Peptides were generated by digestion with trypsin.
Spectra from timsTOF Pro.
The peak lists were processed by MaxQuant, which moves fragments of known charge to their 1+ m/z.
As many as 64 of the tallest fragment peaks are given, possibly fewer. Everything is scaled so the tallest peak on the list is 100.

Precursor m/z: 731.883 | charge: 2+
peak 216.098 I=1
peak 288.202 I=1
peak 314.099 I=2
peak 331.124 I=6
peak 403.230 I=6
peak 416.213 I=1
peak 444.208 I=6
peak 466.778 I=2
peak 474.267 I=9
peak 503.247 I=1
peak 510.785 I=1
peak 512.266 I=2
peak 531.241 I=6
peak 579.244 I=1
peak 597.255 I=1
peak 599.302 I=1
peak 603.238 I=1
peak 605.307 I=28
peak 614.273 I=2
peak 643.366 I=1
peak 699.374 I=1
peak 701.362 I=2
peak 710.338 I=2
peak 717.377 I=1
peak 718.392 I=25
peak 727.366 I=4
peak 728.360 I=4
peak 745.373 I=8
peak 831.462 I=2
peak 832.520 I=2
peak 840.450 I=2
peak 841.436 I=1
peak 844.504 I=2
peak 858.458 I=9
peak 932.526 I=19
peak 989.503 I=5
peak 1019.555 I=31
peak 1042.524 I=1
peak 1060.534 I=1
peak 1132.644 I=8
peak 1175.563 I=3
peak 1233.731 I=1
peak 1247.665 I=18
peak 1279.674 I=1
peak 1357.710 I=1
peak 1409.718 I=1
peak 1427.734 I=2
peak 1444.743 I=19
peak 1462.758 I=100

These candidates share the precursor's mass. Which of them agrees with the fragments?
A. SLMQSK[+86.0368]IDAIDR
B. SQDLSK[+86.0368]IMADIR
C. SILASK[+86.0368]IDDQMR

Option B, SQDLSK[+86.0368]IMADIR.

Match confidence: 0.90
Peaks accounted for:
mz,ion
216.098,b2
288.202,y2
314.099,b3-NH3
331.124,b3
403.230,y3
416.213,a4
444.208,b4
474.267,y4
503.247,a5
531.241,b5
605.307,y5
701.362,y6-NH3
717.377,a6
718.392,y6
727.366,b6-H2O
745.373,b6
840.450,b7-H2O
841.436,b7-NH3
858.458,b7
932.526,y7
989.503,b8
1019.555,y8
1042.524,b9-H2O
1060.534,b9
1132.644,y9
1175.563,b10
1247.665,y10
1357.710,y11-H2O
1462.758,prec